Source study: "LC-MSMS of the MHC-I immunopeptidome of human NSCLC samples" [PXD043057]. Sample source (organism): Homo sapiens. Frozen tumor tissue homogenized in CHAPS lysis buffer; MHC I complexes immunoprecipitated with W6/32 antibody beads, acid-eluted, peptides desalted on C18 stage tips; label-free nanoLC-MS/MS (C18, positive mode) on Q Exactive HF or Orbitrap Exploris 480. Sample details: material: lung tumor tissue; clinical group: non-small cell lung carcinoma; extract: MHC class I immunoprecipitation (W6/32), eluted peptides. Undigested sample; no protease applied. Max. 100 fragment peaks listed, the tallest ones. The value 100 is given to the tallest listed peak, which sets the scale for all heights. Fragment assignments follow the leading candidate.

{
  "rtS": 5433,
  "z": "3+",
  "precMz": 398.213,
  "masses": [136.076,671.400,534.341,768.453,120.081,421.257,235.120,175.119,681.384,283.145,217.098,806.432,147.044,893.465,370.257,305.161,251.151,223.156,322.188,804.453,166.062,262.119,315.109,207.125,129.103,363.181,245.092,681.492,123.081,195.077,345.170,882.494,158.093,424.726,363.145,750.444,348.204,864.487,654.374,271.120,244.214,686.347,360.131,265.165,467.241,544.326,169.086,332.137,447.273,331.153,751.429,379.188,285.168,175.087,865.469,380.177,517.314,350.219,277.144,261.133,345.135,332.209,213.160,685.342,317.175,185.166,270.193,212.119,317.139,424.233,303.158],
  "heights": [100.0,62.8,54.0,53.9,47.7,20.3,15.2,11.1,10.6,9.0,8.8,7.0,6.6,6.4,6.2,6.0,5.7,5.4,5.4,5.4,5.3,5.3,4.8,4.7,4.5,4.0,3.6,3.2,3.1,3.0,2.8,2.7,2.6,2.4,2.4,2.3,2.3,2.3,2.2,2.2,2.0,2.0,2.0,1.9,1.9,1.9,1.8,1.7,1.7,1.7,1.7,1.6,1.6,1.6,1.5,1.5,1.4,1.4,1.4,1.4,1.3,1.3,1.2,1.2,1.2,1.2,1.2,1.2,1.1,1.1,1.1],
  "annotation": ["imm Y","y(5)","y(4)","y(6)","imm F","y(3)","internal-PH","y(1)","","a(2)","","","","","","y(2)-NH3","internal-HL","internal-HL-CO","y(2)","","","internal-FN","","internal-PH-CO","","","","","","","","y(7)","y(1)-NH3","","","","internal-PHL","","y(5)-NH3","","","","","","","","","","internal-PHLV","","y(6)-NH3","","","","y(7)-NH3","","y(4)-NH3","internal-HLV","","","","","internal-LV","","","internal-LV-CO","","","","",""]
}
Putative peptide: YFNPHLVFR (99%)
Molecular formula: C59H81N15O12
Theoretical neutral mass: 1191.6189 Da
Intensity explained: 76%
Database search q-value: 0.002
Organism: Homo sapiens
Precursor neutral mass: 1191.617 Da